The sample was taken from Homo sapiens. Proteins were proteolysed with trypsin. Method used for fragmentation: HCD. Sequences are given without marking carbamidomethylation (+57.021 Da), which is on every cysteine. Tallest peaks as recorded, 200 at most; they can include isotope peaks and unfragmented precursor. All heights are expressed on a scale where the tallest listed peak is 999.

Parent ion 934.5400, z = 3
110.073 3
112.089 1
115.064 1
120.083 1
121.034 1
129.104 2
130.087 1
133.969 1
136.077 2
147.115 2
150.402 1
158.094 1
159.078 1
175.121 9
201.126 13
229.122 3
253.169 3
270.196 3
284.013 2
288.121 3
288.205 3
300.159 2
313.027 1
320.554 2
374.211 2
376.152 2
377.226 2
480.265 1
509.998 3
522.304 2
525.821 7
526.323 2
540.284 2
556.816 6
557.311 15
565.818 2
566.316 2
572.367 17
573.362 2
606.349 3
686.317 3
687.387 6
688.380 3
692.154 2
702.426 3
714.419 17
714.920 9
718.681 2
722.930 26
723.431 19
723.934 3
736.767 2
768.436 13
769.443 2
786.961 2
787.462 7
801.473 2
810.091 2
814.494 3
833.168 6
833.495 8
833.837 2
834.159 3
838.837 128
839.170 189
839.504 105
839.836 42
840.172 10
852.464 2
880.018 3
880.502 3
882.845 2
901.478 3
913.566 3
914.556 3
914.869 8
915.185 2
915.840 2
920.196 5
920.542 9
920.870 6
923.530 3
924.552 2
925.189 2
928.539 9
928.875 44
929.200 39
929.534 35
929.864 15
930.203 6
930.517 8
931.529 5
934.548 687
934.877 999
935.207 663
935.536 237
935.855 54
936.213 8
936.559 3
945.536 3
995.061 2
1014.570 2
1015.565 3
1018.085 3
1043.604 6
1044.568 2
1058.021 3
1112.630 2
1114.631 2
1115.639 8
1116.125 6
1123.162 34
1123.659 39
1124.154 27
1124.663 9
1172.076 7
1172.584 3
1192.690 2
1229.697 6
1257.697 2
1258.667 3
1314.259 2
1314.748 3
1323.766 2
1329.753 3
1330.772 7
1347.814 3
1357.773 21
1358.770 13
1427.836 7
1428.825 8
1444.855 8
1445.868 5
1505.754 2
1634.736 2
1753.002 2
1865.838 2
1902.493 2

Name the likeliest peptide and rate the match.
* ATDLRPIYISVQPPSLHVLEQRLR [99%]

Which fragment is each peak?
- 110.07: immonium H
- 112.09: immonium R-NH3
- 136.08: immonium Y
- 158.09: y1-NH3
- 175.12: y1
- 270.20: y2-H2O
- 288.12: b3
- 288.21: y2
- 374.21: internal-PIY
- 522.30: b9^2+
- 525.82: y8^2+
- 526.32: y8^2+ M+1
- 540.28: b5-NH3
- 556.82: b10-H2O^2+
- 557.31: b5
- 565.82: b10^2+
- 566.32: b10^2+ M+1
- 572.37: y4
- 573.36: y9-H2O^2+
- 606.35: b11-H2O^2+
- 714.42: y12-NH3^2+
- 714.92: y12-NH3^2+ M+1
- 722.93: y12^2+
- 723.43: y12^2+ M+1
- 723.93: y12^2+ M+2
- 786.96: y13^2+
- 814.49: y6
- 838.84: y21^3+
- 839.17: y21^3+ M+1
- 839.50: y21^3+ M+2
- 839.84: y21^3+ M+3
- 880.02: y15^2+
- 913.57: y7
- 928.54: precursor-H2O^3+
- 928.88: precursor-NH3^3+
- 930.52: b8
- 934.55: precursor^3+
- 934.88: precursor^3+ M+1
- 935.21: precursor^3+ M+2
- 935.54: precursor^3+ M+3
- 936.56: y16^2+
- 1018.09: y17^2+
- 1043.60: b9
- 1112.63: b10-H2O
- 1114.63: y19-NH3^2+
- 1115.64: b20^2+
- 1123.16: y19^2+
- 1123.66: y19^2+ M+1
- 1124.15: y19^2+ M+2
- 1124.66: y19^2+ M+3
- 1192.69: y20-NH3^2+
- 1229.70: b11
- 1257.70: b22^2+
- 1314.26: b23^2+
- 1330.77: y11-NH3
- 1347.81: y11
- 1357.77: b12
- 1358.77: b12 M+1
- 1427.84: y12-NH3
- 1444.86: y12
- 1445.87: y12 M+1